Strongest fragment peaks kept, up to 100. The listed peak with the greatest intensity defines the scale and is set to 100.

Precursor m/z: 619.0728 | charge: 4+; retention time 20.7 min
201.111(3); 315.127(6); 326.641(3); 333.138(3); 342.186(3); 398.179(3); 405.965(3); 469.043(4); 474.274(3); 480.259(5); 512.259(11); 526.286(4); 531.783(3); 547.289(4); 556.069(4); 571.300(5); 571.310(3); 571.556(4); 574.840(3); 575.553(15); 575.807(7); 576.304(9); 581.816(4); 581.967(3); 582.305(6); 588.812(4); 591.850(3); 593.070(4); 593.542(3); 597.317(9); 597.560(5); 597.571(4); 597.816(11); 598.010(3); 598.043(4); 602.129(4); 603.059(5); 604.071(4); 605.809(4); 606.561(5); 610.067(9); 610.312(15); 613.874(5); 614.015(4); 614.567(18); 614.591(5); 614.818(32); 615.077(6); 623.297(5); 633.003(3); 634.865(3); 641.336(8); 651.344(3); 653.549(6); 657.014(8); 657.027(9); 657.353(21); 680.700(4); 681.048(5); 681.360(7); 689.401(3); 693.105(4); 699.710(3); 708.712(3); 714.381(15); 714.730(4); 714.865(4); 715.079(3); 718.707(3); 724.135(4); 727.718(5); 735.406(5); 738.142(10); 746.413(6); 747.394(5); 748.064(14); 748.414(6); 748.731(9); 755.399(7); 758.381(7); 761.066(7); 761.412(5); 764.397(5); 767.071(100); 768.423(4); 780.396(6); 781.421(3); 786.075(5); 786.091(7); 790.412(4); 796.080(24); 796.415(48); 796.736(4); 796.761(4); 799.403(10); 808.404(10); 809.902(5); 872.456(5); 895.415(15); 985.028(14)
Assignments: y5 (651.344), y6 (780.396), y7 (895.415), y8(2+) (512.259), y14(2+) (808.404), y15(2+) (872.456), y15(3+) (581.967), y17(2+) (985.028), y17(3+) (657.014), y18(3+) (680.700), y19(3+) (714.381), y20(3+) (748.064), y21(3+) (767.071), y21(4+) (575.553), y22(3+) (796.080), b4 (333.138), b10(2+) (480.259), b12(2+) (597.317), y14-H2O(2+) (799.403), b4-H2O (315.127), b16-NH3(2+) (781.421), p-H2O(4+) (614.567), p-NH3(4+) (614.818), PKKTSF internal (689.401), y21(4+)+i (575.807), y15(3+)+i (582.305), b12(2+)+i (597.816), y22(3+)+i (796.415)
Peptide call: SSGTTAPKKTSFGSLKDEDRIFT
Confidence: secure
PTMs: none; Intensity explained: 53%; Bond coverage: 14 of 22; Residues the ladder does not order: P7-K8, S11-F12, G13-L15, D19-T23

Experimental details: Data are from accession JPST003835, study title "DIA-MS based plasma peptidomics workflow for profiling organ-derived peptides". Sample organism: Mus musculus. Sample conditions: material: cerebellum; extract: endogenous peptide extract. Protease: none. Analysis was carried out on timsTOF HT.